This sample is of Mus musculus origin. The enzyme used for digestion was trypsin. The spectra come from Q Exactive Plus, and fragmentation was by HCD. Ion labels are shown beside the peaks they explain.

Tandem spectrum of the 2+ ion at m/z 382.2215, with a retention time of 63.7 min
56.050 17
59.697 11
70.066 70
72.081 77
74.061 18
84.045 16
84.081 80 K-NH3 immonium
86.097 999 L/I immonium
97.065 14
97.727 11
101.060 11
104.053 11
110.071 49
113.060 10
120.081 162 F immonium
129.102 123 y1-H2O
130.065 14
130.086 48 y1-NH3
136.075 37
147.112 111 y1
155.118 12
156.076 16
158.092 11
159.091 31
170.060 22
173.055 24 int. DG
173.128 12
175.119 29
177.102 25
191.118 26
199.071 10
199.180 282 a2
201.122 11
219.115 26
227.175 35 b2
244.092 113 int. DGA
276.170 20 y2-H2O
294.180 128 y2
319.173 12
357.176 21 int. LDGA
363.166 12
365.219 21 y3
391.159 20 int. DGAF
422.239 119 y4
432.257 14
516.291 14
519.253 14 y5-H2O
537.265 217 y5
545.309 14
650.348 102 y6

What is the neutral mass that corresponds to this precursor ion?
From (m/z − 1.00728) × 2 we get 762.428 Da.

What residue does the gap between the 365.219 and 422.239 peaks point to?
The gap amounts to 57.020; the matching residue is glycine (G) at residue mass 57.021.

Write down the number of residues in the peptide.
It contains 7 residues.

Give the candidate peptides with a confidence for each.
LLDGAFK (secure, 99%)